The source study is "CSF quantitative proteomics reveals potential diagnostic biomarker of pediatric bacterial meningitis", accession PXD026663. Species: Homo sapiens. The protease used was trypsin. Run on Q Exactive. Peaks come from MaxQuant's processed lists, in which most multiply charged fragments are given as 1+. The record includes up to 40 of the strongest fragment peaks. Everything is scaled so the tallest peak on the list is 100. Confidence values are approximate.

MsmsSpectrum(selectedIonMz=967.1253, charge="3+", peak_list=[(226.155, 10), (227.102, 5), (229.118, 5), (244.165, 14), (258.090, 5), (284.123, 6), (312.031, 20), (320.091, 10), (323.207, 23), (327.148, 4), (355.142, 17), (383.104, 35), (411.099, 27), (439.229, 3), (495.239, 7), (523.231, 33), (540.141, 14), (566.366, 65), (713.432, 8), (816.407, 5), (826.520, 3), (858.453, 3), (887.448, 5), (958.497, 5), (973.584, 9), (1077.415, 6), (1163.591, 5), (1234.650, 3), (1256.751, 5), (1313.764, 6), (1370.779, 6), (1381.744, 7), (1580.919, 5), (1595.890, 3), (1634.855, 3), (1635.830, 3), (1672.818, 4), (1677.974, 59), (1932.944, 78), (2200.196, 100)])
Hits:
  C[Trioxidation]C[Carbamidomethyl]VEC[Carbamidomethyl]PPC[Carbamidomethyl]PAPPVAGPSVFLFPPKPK	90%
Chemical formula: C130H199N31O36S4 | Monoisotopic mass: 2898.3577 Da | Mass error: -1.2 ppm | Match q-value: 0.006 | Protein: Immunoglobulin heavy constant gamma 2 (IGHG2, P01859) | Protein positions: 102-127 | Species: Homo sapiens | Observed mass: 2898.354 Da | Order not fixed by the main ion series: C1-C2, P6-A10, P12-A14, P16-V18, P22-K24, P25-K26
Matched peaks: 244.17 = y2; 566.37 = y5; 713.43 = y6; 826.52 = y7; 973.58 = y8; 1256.75 = y11; 1313.76 = y12; 1580.92 = y15; 1677.97 = y16; 2200.20 = y21; 312.03 = b2; 411.10 = b3; 540.14 = b4; 226.16 = y2-H2O; 383.10 = a3; 229.12 = int VE; 258.09 = int C[Carbamidomethyl]P; 323.21 = int PPK; 355.14 = int C[Carbamidomethyl]PP; 523.23 = int PPC[Carbamidomethyl]PA